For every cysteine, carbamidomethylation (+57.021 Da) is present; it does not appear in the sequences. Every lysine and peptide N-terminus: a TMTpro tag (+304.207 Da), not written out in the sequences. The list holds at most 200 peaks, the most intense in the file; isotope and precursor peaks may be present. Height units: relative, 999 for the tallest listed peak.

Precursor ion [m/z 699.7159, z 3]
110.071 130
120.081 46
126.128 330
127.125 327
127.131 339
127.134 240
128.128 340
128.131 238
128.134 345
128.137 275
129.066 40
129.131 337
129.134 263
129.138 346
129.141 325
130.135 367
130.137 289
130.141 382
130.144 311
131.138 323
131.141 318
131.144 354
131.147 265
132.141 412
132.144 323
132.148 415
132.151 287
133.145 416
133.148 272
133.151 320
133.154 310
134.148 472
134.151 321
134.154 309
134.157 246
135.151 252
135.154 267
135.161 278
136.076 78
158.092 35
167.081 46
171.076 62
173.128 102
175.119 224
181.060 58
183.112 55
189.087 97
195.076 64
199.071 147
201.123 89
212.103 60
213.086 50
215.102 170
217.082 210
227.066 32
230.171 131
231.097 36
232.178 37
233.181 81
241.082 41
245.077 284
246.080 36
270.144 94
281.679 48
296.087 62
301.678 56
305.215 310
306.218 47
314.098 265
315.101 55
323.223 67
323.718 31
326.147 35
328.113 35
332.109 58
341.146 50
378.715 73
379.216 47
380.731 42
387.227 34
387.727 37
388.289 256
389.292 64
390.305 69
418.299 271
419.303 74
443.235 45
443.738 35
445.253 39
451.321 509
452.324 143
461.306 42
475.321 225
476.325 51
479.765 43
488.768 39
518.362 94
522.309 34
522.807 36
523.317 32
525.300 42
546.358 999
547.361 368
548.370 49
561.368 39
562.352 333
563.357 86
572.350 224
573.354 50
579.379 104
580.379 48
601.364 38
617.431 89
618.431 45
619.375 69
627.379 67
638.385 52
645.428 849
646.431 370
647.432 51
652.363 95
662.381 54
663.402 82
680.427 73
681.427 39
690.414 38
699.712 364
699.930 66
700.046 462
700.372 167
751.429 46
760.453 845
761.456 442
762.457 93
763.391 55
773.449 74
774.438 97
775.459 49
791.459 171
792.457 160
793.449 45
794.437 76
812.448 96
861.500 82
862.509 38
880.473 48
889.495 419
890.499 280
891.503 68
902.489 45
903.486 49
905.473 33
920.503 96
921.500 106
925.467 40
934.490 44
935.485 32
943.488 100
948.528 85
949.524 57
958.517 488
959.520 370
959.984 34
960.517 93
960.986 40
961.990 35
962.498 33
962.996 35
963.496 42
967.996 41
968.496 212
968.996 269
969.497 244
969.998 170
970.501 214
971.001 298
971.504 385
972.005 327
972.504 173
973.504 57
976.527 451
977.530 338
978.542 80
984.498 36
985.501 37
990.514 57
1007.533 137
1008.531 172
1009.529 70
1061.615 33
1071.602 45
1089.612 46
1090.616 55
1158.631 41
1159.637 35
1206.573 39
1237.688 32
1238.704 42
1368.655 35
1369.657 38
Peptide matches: none found

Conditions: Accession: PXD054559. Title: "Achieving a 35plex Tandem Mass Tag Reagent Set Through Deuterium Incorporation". Taxonomy: Homo sapiens. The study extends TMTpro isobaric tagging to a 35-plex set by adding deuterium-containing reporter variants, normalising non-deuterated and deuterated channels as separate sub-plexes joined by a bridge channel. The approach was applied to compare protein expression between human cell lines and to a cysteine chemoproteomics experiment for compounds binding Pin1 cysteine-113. Experimental condition: material: cells. The proteins underwent trypsin digestion. Fragmented using HCD.